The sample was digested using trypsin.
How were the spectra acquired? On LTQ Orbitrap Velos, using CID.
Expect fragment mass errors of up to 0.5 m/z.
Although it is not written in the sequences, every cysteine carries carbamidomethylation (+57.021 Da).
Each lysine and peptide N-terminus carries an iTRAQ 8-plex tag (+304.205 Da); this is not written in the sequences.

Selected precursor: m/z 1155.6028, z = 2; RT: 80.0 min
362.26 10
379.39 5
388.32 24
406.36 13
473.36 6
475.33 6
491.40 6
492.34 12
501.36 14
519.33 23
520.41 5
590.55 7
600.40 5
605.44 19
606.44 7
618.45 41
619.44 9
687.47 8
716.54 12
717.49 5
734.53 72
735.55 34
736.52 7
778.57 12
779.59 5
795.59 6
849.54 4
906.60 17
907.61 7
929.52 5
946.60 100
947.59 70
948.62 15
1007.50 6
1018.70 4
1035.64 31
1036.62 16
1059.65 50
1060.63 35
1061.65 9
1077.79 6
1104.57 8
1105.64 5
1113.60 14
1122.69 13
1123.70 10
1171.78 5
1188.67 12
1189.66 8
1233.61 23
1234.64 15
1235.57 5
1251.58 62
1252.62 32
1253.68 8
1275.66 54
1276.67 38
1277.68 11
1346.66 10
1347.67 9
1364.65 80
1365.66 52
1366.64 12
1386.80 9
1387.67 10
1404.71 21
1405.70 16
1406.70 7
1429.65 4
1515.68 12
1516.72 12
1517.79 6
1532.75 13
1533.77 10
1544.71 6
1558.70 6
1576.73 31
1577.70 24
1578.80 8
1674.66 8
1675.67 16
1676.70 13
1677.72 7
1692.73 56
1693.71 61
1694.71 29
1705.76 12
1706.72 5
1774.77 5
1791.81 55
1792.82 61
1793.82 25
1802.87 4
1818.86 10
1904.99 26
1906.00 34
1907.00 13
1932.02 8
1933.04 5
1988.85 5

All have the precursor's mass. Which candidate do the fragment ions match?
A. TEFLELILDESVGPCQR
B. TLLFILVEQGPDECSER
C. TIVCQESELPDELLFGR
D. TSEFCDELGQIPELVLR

It's C: TIVCQESELPDELLFGR. The number of matched b and y ions is 7 for A, 11 for B, 28 for C and 3 for D.

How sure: high
What each peak is: y8+ (946.60), b9+ (1364.65), y6+ (734.53), y8+ isotope (947.59), b8+ (1251.58), y14+ isotope (1693.71), y15+ isotope (1792.82), y14+ (1692.73), y15+ (1791.81), y11+ (1275.66), b9+ isotope (1365.66), y9+ (1059.65), b3+ (618.45), y11+ isotope (1276.67), y9+ isotope (1060.63), y16+ isotope (1906.00), y6+ isotope (735.55), b8+ isotope (1252.62), b11+ (1576.73), b6+ (1035.64), y16+ (1904.99), b11+ isotope (1577.70), b2+ (519.33), b8-H2O+ (1233.61), y12+ (1404.71), y5+ (605.44), b5+ (906.60), y12+ isotope (1405.70), b6+ isotope (1036.62), b2-H2O+ (501.36), b1+ (406.36), b7+ (1122.69), y13+ (1532.75), y13-NH3+ isotope (1516.72), y4+ (492.34), b4+ (778.57), y6-H2O+ (716.54), y13-NH3+ (1515.68), y10+ (1188.67), b12+ (1705.76), y13+ isotope (1533.77), b9-H2O+ (1346.66), y12-NH3+ (1387.67), b13+ (1818.86), y3-NH3+ (362.26), b7+ isotope (1123.70), y12-H2O+ (1386.80), b3+ isotope (619.44), y10+ isotope (1189.66), y14-H2O+ (1674.66), b14+ (1932.02), b7-H2O+ (1104.57), y5+ isotope (606.44), b5+ isotope (907.61), a3+ (590.55), y4-NH3+ (475.33), a6+ (1007.50), b11-H2O+ (1558.70), a2+ (491.40), b14+ isotope (1933.04), b12+ isotope (1706.72), y8-NH3+ (929.52), y3+ (379.39), b3-H2O+ (600.40), b2+ isotope (520.41), b4+ isotope (779.59), y10-NH3+ (1171.78), y15-NH3+ (1774.77), y7+ (849.54), b6-NH3+ (1018.70)